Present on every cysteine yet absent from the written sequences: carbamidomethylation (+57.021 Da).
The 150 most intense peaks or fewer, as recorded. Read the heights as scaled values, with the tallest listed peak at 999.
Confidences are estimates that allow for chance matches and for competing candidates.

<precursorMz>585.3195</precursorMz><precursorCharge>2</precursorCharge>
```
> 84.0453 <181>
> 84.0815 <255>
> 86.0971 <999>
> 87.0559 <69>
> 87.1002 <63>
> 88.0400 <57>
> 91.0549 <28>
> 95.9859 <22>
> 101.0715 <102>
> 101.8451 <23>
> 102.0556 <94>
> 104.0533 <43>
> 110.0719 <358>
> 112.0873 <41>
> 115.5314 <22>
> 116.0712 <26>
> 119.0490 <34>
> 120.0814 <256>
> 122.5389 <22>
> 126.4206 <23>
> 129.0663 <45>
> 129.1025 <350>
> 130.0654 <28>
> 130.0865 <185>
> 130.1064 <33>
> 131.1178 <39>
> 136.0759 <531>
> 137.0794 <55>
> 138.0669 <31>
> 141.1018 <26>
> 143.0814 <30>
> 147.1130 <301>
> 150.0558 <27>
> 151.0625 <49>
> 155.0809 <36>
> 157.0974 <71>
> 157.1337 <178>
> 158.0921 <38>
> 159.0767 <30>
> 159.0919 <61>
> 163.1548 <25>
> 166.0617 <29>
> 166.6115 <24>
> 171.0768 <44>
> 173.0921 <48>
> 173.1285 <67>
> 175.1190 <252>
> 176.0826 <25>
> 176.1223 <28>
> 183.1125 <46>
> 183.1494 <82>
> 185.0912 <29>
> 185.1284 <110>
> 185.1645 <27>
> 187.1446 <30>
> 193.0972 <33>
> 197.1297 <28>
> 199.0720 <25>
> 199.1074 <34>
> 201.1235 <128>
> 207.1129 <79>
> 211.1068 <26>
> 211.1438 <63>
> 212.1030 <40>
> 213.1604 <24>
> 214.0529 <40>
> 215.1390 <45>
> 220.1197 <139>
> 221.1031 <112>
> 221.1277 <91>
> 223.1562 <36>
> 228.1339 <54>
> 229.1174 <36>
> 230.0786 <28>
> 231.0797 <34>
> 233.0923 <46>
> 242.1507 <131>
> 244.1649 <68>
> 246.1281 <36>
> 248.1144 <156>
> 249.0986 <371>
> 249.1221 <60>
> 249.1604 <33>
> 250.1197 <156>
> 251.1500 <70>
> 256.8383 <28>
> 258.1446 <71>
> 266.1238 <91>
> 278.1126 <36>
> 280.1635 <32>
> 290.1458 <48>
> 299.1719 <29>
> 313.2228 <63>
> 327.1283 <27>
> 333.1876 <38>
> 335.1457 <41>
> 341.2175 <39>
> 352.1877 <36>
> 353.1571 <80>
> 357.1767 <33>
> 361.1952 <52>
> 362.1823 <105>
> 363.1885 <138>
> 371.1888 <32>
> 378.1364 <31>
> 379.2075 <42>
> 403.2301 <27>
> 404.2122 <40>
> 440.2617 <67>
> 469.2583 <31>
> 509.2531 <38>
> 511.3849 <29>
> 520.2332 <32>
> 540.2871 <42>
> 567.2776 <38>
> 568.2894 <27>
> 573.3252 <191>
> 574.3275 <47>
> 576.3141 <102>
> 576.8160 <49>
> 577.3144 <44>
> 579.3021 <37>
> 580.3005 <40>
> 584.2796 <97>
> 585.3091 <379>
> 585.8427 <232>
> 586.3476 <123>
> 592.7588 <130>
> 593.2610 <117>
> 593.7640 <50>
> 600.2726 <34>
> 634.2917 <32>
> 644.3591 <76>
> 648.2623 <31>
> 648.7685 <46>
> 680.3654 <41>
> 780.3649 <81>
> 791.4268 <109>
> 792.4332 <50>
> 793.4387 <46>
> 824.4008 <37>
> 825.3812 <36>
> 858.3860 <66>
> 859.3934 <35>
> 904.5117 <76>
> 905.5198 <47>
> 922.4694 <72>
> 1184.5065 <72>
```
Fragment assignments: 147.1130 -> y(1), 363.1885 -> y(3), 573.3252 -> y(5), 644.3591 -> y(6), 791.4268 -> y(7), 904.5117 -> y(8), 266.1238 -> b(2), 379.2075 -> b(3), 129.1025 -> y(1)-H2O, 130.0865 -> y(1)-NH3, 258.1446 -> y(2)-H2O, 248.1144 -> b(2)-H2O, 249.0986 -> b(2)-NH3, 361.1952 -> b(3)-H2O, 362.1823 -> b(3)-NH3, 509.2531 -> b(4)-NH3, 579.3021 -> b(5)-H2O, 101.0715 -> a(1), 576.3141 -> parent-H2O^2, 84.0453 -> Imm-E-H2O, 84.0815 -> Imm-K-NH3, 86.0971 -> Imm-L/I, 102.0556 -> Imm-E, 110.0719 -> Imm-H, 120.0814 -> Imm-F, 87.1002 -> Imm-L/I isotope, 130.1064 -> y(1)-H2O isotope, 574.3275 -> y(5) isotope, 576.8160 -> parent-H2O^2 isotope, 577.3144 -> parent-H2O^2 2nd isotope, 792.4332 -> y(7) isotope, 793.4387 -> y(7) 2nd isotope, 905.5198 -> y(8) isotope
Best match: QHLFAPISEK (near certain, 99%)
Mods: none; Elemental formula: C54H84N14O15; Calculated monoisotopic mass: 1168.6241 Da; Precursor error: +0.3 ppm; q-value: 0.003; Precursor neutral mass: 1168.624 Da; Peptide ends: one end was not made by the enzyme

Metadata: Digestion enzyme: trypsin. Fragmentation by HCD.